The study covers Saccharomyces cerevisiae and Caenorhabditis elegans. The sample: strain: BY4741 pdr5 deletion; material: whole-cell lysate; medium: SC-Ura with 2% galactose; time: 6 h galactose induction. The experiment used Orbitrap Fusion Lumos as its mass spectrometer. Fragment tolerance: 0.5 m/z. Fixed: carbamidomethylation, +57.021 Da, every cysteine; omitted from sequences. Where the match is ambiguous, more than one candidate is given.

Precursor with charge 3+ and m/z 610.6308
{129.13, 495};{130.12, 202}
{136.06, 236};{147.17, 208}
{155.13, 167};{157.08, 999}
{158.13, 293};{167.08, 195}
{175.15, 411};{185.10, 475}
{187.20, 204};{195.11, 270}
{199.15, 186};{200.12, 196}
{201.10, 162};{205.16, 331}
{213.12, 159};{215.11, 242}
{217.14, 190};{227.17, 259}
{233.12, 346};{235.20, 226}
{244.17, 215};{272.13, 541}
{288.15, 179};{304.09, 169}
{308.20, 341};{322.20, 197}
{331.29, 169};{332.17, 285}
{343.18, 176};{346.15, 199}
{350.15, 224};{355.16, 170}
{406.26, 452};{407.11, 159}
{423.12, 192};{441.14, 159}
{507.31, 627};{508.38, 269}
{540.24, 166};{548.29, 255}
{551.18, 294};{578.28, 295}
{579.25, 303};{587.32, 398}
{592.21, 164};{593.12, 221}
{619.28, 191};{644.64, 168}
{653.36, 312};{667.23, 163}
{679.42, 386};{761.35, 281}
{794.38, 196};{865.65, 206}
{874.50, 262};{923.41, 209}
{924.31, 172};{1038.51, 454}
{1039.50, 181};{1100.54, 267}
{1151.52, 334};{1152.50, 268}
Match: no confident match